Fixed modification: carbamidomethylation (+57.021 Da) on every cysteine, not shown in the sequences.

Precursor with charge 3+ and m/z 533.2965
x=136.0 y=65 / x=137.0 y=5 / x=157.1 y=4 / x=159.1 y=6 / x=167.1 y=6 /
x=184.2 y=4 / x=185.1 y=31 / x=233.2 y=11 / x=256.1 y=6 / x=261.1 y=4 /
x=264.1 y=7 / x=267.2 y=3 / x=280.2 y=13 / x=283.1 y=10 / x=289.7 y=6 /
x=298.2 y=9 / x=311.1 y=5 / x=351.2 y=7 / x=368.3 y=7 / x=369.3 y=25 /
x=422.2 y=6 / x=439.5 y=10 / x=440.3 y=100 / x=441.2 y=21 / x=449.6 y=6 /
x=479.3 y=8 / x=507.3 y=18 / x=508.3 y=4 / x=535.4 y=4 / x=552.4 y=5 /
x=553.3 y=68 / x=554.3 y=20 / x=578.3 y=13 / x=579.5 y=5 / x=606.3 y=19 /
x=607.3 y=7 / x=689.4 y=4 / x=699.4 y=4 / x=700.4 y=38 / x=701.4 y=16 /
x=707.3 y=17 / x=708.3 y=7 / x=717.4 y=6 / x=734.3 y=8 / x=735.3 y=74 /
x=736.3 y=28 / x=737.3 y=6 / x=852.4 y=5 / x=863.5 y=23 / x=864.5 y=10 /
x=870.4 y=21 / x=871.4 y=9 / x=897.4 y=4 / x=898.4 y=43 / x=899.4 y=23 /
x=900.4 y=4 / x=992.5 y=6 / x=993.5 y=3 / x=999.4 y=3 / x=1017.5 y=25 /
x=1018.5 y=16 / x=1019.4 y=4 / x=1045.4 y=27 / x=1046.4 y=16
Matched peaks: y1 +R[Label:13C(6)15N(4)] = 185.1, y2 +L = 298.2, y3 +A = 369.3, y4 +A = 440.3, y5 +I = 553.3, y6 +F = 700.4, y7 +Y = 863.5, y8 +E = 992.5, b2 +R[Label:13C(6)15N(4)]P = 264.1, b4 +GW = 507.3, b5 +V = 606.3, b6 +E = 735.3, b6++ = 368.3, b7 +Y = 898.4, b8 +F = 1045.4, y1-H2O = 167.1, y2-H2O = 280.2, y4-H2O = 422.2, y5-H2O = 535.4, b6-H2O = 717.4, a4 = 479.3, a5 = 578.3, b12++ or y12-H2O++ = 707.3, imm(Y) = 136.0, imm(W) = 159.1, y4 13C = 441.2, b4 13C = 508.3, y5 13C = 554.3, b5 13C = 607.3, y6 13C = 701.4, b6 13C = 736.3, y7 13C = 864.5, b7 13C = 899.4, y8 13C = 993.5, b8 13C = 1046.4
Interpretation: R[Label:13C(6)15N(4)]PGWVEYFIAALR[Label:13C(6)15N(4)] 99%
Mods: a heavy SILAC label on R1 and a heavy SILAC label on R13; Formula: C64[13C]12H112N12[15N]8O17; Theoretical neutral mass: 1596.8680 Da; Species: Homo sapiens; Order taken from the database: R1-P2, G3-W4

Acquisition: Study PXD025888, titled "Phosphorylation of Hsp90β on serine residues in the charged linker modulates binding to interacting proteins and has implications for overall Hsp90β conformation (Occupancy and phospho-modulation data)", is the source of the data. Sample source (organism): Homo sapiens. Note that the instrument was Orbitrap Fusion. MS2 resolution: low (0.5 m/z tolerance).